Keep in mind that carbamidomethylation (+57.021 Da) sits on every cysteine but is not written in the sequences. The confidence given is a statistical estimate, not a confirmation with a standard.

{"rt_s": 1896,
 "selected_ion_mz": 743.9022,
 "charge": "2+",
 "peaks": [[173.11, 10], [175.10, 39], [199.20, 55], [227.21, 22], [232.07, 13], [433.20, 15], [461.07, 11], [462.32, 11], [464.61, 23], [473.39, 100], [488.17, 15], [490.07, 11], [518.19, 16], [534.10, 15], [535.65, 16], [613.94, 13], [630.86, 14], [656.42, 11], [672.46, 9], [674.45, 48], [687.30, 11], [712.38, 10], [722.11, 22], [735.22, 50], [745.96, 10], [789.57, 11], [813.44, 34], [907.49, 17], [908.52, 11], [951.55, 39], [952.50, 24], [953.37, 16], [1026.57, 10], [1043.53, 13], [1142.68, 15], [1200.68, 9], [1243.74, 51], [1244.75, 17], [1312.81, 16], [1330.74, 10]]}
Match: IITVDRDQLNSGR
Probability correct: 0.99
Mods: none; Mass error: -0.1 ppm; Share of listed intensity explained: 54%; Bonds covered: 8 of 12; Protein: Long-chain-fatty-acid--AMP ligase FadD32 (fadD32, A0R618); Location: 363-375; Precursor neutral mass: 1485.790 Da; Residues the ladder does not order: T3-D5, Q8-L9, N10-S11
Fragment ions:
ion	m/z
y1	175.10
a2	199.20
b2	227.21
y2	232.07
y4	433.20
y8^2+	473.39
y11^2+	630.86
y6-18	656.42
y6	674.45
y12^2+	687.30
precursor-18^2+	735.22
y7	789.57
b7	813.44
a9	1026.57
y9-17	1043.53
b12	1312.81

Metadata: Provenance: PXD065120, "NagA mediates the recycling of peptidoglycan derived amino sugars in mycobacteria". Material from Mycolicibacterium smegmatis was analysed. Sample details: material: whole cells; medium: Middlebrook 7H9; time: mid-exponential phase (OD600 0.8); genotype: wild type. Digest: trypsin. For these measurements the instrument was Orbitrap Fusion. Fragment masses are of low resolution, good to about 0.5 m/z.